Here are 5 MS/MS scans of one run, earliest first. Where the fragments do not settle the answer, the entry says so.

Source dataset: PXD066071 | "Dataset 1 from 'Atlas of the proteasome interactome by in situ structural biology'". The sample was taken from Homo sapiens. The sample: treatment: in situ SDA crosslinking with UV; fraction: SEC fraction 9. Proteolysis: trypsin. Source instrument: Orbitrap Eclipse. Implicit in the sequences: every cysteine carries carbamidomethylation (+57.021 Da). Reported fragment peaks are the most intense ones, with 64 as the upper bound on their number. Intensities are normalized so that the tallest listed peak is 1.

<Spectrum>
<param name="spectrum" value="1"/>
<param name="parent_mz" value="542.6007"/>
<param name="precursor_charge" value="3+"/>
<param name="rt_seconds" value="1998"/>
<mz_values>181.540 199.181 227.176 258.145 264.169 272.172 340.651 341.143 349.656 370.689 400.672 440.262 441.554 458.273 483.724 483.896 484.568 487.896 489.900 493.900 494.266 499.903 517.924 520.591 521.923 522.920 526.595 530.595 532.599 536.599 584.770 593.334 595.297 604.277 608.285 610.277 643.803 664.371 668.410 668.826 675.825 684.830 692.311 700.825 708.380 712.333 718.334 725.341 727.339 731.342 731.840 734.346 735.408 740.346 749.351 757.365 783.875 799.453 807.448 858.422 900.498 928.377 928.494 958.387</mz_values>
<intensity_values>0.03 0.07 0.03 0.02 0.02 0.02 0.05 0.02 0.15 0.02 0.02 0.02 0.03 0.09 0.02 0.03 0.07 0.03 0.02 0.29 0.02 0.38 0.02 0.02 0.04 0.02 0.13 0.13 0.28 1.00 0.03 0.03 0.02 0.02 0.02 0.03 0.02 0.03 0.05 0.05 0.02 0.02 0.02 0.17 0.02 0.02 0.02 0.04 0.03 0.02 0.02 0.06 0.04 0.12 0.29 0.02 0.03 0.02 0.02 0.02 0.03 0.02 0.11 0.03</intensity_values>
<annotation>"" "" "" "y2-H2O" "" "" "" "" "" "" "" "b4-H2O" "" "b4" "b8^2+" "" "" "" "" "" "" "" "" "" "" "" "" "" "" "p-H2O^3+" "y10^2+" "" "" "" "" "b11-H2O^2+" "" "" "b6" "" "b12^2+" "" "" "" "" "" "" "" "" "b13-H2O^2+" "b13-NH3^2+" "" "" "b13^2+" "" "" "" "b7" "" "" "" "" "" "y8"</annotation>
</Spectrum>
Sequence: RITSPLMEPSSIEK plus a calcium ion in place of two protons (+37.947 Da), site not determined - toss-up

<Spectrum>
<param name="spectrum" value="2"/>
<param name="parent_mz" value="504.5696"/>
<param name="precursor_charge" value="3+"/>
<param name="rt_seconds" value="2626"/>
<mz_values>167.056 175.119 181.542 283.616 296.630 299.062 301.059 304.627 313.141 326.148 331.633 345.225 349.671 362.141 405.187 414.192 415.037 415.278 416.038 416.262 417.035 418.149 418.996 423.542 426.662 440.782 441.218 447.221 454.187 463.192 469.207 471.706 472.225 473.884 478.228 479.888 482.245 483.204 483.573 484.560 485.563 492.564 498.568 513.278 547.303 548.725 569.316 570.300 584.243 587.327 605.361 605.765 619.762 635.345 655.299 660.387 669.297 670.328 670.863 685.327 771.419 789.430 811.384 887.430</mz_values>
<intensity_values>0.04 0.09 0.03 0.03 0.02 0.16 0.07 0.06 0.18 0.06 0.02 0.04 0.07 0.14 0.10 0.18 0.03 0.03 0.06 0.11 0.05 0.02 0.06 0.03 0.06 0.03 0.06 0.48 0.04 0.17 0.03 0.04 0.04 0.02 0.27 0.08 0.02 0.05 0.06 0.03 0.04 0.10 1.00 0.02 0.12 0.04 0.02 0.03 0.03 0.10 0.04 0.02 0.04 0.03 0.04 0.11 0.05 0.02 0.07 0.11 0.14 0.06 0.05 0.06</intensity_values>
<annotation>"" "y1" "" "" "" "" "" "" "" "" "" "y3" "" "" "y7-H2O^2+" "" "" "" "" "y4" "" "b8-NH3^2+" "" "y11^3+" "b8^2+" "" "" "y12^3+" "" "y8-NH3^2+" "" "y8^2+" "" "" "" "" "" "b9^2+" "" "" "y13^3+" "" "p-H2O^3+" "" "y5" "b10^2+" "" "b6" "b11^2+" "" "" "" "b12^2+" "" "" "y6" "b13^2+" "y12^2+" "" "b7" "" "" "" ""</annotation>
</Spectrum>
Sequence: GDAAVRDELMAAVR, carrying a calcium ion in place of two protons (+37.947 Da) at an undetermined site - very likely

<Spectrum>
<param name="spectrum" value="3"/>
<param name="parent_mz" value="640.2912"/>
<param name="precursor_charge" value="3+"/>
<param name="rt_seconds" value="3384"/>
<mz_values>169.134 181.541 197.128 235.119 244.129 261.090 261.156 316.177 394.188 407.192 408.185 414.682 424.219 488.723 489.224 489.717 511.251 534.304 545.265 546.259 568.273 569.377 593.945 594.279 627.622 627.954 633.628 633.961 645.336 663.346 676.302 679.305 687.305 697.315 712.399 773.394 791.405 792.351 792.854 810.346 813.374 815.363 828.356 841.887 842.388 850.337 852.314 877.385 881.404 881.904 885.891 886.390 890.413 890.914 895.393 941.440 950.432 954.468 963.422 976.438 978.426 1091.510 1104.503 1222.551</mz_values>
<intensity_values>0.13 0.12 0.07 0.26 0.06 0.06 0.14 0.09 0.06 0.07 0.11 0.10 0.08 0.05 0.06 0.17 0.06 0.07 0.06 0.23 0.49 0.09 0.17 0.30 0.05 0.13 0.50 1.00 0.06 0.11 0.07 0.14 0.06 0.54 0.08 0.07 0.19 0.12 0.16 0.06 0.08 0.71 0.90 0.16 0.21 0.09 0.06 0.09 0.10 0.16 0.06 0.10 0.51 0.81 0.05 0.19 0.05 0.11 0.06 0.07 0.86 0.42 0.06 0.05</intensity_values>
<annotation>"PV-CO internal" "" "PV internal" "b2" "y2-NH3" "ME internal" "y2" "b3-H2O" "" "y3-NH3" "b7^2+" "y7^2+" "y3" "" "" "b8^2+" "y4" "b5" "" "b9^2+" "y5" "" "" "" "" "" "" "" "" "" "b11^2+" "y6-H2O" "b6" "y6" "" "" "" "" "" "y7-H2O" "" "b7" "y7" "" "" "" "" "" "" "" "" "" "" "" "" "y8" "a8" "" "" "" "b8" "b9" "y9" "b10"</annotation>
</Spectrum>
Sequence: HPVSLEQYLMEGSYNK with an aluminium ion in place of three protons (+23.958 Da); the site is not settled - very likely

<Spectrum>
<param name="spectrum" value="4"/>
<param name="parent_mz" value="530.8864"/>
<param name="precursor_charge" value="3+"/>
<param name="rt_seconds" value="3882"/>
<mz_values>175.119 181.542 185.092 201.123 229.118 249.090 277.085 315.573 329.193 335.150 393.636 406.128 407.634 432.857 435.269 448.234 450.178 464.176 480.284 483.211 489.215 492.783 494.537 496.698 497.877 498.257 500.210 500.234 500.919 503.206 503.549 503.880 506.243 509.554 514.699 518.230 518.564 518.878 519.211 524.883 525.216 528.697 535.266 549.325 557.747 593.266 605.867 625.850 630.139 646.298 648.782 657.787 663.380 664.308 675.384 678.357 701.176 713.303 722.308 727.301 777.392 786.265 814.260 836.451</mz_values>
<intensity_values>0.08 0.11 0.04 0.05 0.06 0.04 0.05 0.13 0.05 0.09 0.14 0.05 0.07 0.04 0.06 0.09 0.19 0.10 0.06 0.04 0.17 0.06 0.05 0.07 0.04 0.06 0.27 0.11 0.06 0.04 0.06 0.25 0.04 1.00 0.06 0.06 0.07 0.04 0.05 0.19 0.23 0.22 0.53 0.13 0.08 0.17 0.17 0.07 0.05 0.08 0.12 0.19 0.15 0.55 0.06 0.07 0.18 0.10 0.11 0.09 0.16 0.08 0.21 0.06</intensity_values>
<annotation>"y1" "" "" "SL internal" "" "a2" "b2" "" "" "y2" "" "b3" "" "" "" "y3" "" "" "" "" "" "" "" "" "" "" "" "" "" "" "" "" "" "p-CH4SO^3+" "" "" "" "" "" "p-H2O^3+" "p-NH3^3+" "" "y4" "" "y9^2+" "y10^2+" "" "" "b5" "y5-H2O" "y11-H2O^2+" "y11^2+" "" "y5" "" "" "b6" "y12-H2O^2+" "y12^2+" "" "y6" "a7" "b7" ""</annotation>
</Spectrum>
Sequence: M(+15.99)EEADALIESLCR and a calcium ion in place of two protons (+37.947 Da), position not fixed by the fragments - very likely

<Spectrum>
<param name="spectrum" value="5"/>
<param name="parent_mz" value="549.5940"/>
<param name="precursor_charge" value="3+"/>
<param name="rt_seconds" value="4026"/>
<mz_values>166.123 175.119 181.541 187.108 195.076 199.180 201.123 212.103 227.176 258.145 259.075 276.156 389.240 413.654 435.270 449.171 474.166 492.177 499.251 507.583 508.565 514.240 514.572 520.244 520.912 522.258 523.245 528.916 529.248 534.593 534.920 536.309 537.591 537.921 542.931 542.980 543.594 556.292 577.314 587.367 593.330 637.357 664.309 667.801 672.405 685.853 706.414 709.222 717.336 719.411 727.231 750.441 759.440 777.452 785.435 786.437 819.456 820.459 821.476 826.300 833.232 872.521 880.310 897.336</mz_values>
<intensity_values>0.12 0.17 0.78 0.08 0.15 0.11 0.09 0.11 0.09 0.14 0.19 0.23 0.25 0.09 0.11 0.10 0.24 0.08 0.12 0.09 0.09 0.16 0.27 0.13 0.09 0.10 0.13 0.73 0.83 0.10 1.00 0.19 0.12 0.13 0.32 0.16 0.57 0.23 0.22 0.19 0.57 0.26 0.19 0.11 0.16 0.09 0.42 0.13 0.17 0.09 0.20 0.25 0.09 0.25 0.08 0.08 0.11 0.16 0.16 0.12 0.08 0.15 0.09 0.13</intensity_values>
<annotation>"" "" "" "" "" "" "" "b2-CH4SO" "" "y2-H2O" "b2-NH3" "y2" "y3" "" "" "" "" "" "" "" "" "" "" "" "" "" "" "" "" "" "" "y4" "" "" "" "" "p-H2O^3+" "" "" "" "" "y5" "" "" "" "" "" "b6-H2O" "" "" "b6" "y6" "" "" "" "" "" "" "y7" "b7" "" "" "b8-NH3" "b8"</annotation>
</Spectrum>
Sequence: QM(+15.99)TDPNVALTFLEK, carrying an aluminium ion in place of three protons (+23.958 Da) at an undetermined site - very likely